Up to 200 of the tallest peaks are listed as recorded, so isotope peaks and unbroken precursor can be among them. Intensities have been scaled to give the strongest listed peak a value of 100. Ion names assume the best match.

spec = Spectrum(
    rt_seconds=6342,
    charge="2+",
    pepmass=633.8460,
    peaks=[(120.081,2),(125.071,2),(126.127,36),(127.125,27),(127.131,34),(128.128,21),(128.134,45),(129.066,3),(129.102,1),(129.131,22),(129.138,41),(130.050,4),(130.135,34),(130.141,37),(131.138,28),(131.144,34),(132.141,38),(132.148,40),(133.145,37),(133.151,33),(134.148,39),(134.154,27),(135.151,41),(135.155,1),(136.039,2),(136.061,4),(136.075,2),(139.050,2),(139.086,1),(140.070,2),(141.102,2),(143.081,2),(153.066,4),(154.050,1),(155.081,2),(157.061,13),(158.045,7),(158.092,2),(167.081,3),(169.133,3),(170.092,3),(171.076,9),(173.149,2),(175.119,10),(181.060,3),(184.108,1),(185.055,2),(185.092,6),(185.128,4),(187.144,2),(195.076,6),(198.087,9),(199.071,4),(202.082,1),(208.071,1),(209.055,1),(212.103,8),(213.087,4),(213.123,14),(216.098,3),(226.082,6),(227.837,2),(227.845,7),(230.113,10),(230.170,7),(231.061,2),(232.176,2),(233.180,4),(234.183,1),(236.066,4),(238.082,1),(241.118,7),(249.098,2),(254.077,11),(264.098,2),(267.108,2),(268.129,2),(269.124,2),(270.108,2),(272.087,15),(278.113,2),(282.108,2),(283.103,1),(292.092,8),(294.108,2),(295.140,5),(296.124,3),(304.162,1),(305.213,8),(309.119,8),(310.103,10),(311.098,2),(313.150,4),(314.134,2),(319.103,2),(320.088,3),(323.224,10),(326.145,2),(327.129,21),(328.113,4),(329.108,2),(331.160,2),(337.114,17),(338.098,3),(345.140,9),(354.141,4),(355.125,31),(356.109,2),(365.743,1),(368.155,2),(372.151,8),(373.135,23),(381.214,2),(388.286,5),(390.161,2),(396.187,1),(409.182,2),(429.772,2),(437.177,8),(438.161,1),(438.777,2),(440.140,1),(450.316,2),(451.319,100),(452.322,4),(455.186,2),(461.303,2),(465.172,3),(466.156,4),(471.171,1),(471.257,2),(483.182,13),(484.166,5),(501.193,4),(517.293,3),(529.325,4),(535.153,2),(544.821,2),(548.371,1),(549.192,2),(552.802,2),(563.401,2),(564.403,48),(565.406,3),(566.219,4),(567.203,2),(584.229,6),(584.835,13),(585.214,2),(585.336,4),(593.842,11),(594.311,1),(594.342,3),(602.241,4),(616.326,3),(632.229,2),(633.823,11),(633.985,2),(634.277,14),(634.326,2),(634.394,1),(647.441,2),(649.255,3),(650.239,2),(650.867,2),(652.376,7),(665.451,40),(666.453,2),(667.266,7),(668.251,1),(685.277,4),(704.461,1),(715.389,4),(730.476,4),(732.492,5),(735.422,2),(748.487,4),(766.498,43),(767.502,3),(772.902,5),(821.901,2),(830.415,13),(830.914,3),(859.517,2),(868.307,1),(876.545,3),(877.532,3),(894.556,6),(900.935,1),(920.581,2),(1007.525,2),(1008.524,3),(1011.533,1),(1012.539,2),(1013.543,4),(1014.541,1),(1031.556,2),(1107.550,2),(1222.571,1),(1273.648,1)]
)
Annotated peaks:
451.319: y1
564.403: y2
665.451: y3
766.498: y4
157.061: b1
372.151: b3
501.193: b4
602.241: b5
647.441: y3-H2O
748.487: y4-H2O
877.532: y5-H2O
267.108: b2-H2O
354.141: b3-H2O
355.125: b3-NH3
483.182: b4-H2O
484.166: b4-NH3
584.229: b5-H2O
585.214: b5-NH3
685.277: b6-H2O
198.087: int. QS-H2O
216.098: int. QS
327.129: int. QSE-H2O
345.140: int. QSE
305.213: tag ion
126.127: tag reporter
127.125: tag reporter
127.131: tag reporter
128.128: tag reporter
128.134: tag reporter
129.131: tag reporter
129.138: tag reporter
130.135: tag reporter
130.141: tag reporter
131.138: tag reporter
131.144: tag reporter
132.141: tag reporter
132.148: tag reporter
133.145: tag reporter
133.151: tag reporter
134.148: tag reporter
134.154: tag reporter
135.151: tag reporter
135.155: tag reporter
452.322: y1 M+1
565.406: y2 M+1
666.453: y3 M+1
767.502: y4 M+1
Matches:
- (+42.01)-NQSETTIK(+304.21) (confidence 70%)
Measured neutral mass: 1265.677 Da

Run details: The sample was obtained from Homo sapiens. Sample conditions: method: TMTpro 18-plex, Orbitrap HCD MS2. Protease: trypsin. MS/MS fragmentation: HCD.